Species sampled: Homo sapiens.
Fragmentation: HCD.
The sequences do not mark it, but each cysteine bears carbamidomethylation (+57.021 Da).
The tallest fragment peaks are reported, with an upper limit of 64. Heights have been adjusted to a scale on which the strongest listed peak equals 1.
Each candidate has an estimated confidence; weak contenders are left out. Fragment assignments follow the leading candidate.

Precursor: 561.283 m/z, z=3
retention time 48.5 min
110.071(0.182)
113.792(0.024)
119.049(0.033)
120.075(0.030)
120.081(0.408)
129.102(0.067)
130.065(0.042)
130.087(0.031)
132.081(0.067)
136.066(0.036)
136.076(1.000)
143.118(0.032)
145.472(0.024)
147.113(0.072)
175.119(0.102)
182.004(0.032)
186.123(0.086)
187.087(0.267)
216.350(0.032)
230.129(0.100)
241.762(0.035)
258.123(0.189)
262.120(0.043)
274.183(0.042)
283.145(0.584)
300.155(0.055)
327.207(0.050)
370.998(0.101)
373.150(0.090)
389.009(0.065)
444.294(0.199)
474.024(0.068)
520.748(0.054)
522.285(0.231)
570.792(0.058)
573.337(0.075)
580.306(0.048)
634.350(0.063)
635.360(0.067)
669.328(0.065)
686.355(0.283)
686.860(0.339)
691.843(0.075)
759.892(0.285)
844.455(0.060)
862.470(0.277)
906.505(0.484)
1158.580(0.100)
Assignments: y(1)+ = 175.119, y(4)+ = 444.294, y(5)+ = 573.337, y(8)+ = 906.505, y(9)++ = 522.285, y(10)+ = 1158.580, y(12)++ = 686.355, y(13)++ = 759.892, y(10)-H2O++ = 570.792, a(2)+ = 283.145, internal-FN = 262.120, internal-LEG = 300.155, immonium H = 110.071, immonium F = 120.081, immonium Y = 136.076, y(12)++ 13C = 686.860
Leading candidate: YFNVDHGYLEGLVR
Conf.: almost certain, 99%
Molecular formula: C78H112N20O22; Calculated mass: 1680.8260 Da; Intensity explained: 66%; Bond coverage: 8 of 13; Source protein: V-type proton ATPase subunit d 2 (ATP6V0D2, Q8N8Y2); Taxon: Homo sapiens; Observed mass: 1680.827 Da; Order not fixed by the main ion series: N3-V4, G7-L9, G11-V13